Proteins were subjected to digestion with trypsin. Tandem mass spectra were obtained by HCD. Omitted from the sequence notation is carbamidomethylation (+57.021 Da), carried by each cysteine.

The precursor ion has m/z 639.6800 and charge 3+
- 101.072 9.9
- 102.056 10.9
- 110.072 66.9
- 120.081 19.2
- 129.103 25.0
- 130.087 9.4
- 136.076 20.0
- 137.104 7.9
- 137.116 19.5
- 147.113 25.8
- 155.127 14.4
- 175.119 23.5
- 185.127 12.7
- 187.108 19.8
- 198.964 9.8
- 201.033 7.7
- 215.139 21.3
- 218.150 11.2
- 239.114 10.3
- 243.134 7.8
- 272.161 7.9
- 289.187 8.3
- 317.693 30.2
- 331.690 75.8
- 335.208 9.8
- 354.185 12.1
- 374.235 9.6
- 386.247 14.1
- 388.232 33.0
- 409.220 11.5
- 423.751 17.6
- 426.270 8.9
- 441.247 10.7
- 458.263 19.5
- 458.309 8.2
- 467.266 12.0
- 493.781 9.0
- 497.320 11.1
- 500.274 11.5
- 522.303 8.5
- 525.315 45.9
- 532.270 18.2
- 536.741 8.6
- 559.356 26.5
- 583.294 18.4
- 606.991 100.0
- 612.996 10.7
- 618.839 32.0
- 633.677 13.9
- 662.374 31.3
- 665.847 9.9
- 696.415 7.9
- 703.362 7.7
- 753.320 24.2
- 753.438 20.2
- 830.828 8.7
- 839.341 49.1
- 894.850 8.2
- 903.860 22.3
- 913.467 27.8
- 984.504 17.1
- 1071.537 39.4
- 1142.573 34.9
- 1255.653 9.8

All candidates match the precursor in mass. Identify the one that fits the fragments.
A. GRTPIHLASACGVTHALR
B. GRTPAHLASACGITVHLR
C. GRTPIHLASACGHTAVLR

(C)

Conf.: 99%
Matched peaks:
m/z 110.07: imm. H
m/z 175.12: y1
m/z 185.13: internal LA
m/z 239.11: internal HT
m/z 272.16: internal LAS
m/z 331.69: b6++
m/z 388.23: b7++
m/z 409.22: internal HLAS
m/z 423.75: b8++
m/z 458.26: b9-H2O++
m/z 458.31: y4
m/z 467.27: b9++
m/z 493.78: b10-H2O++
m/z 497.32: a5
m/z 525.32: b5
m/z 559.36: y5
m/z 633.68: precursor-H2O+++
m/z 662.37: b6
m/z 696.42: y6
m/z 753.44: y7
m/z 913.47: y8
m/z 984.50: y9
m/z 1071.54: y10
m/z 1142.57: y11
m/z 1255.65: y12